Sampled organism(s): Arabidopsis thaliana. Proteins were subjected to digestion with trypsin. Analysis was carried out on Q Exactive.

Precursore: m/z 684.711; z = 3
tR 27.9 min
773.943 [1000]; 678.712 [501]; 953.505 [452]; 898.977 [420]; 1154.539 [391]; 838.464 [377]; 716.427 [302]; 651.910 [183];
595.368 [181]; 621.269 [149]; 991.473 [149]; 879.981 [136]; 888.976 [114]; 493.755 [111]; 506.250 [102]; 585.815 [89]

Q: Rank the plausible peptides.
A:
* VRPVRPAVVSGALEDETEK [0.99]

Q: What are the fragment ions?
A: {"y4": 506.250, "b12^2": 595.368, "y5": 621.269, "b13^2": 651.910, "precursor-18^3": 678.712, "b14^2": 716.427, "b15^2": 773.943, "b16^2": 838.464, "b17-18^2": 879.981, "b17^2": 888.976, "y17^2": 898.977, "b18^2": 953.505, "y9": 991.473}